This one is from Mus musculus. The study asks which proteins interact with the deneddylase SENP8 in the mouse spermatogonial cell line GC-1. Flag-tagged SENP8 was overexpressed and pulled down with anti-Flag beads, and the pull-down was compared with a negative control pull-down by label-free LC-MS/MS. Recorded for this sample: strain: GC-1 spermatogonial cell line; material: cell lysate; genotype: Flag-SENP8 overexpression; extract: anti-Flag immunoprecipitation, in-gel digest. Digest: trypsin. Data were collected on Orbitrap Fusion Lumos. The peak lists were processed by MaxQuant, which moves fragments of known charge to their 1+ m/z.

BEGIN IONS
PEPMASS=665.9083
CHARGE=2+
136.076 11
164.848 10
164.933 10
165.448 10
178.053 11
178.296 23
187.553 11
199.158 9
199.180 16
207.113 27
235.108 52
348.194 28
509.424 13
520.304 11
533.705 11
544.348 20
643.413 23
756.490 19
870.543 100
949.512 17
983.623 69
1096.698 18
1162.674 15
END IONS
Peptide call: AYILNLVK(+27.99)QIK 60%; or AYILNLVKQIK(+27.99) 25%
Source protein: T-complex protein 1 subunit delta (Cct4, P80315)
Species: Mus musculus
Neutral mass: 1329.802 Da
Identified fragments (top candidate): 136.08 imm Y | 207.11 a2 | 235.11 b2 | 348.19 b3 | 544.35 y4 | 643.41 y5 | 756.49 y6 | 870.54 y7 | 983.62 y8 | 1096.70 y9